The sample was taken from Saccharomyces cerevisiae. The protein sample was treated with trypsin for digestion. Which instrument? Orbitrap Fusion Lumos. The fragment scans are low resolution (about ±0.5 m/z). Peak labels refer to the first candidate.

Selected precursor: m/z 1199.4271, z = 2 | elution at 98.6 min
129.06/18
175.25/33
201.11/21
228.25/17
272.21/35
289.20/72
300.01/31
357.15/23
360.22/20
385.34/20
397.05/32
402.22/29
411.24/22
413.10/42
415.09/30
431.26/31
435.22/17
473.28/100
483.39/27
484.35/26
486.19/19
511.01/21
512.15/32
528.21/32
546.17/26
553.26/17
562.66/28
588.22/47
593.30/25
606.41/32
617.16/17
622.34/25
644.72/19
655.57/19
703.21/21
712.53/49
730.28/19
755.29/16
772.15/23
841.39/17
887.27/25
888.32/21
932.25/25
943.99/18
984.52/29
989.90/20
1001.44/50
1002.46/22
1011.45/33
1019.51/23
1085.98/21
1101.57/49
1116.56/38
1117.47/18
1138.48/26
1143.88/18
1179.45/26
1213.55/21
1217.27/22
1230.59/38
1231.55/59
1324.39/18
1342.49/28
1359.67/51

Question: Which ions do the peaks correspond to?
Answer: 175.25 = y1+ +R, 289.20 = y2+ +N, 402.22 = y3+ +I, 473.28 = y4+ +A, 588.22 = y5+ +D, 703.21 = y6+ +D, 984.52 = y16++, 201.11 = b2+ +LS, 431.26 = b4+ +DD, 546.17 = b5+ +D, 887.27 = y8-H3PO4+, 1001.44 = y9-H3PO4+, 1116.56 = y10-H3PO4+, 1230.59 = y11-H3PO4+, 1359.67 = y12-H3PO4+, 413.10 = b4-H2O+, 528.21 = b5-H2O+, 730.28 = b7-H3PO4+, 1002.46 = y9-H3PO4+ 13C, 1117.47 = y10-H3PO4+ 13C

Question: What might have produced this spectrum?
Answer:
* LSDDDS(ph)DIENDNDS(ph)DDAINR (0.99)

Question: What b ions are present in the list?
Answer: b2, b4 and b5.

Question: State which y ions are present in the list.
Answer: y1, y2, y3, y4, y5, y6 and y16.

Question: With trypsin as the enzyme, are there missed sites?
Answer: No site was missed.

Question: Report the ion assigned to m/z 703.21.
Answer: The peak at m/z 703.21 is the ion y6+, which here means the last 6 residues (DDAINR), charge 1+.